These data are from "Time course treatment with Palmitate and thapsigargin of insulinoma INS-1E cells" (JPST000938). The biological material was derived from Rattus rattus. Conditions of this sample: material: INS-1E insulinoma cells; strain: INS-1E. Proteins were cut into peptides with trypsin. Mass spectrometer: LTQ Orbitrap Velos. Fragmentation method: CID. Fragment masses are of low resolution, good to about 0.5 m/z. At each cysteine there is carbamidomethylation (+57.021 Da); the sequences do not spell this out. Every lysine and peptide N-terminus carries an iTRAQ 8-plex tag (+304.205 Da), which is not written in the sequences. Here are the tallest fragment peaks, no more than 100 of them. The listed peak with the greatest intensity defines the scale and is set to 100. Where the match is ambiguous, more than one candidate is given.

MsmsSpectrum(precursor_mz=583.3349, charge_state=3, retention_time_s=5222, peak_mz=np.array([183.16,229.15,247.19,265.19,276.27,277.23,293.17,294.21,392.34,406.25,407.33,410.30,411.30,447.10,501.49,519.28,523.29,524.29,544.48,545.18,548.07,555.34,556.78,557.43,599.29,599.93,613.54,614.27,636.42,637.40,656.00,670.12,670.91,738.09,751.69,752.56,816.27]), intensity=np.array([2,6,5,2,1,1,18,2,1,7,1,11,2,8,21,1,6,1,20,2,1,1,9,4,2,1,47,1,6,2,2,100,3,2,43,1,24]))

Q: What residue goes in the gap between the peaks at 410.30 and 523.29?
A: The spacing comes out at 112.99. That corresponds to leucine or isoleucine (L/I), residue mass 113.08.

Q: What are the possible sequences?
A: IHVDFPVILYEV
ID confidence: confident, 99%

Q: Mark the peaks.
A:
m/z 670.12: b9++
m/z 613.54: b8++
m/z 751.69: b10++
m/z 816.27: b11++
m/z 410.30: y3+
m/z 556.78: b7++
m/z 523.29: y4+
m/z 229.15: y2-H2O+
m/z 247.19: y2+
m/z 411.30: y3+ isotope
m/z 524.29: y4+ isotope

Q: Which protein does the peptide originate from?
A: Tumor suppressor 2, mitochondrial calcium regulator (Tusc2, D3Z8Q5, Rattus norvegicus), residues 99 to 110.

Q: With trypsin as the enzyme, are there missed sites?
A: No missed cleavages.

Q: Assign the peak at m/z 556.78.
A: The peak at m/z 556.78 is the ion b7++, which here means the first 7 residues (IHVDFPV), charge 2+.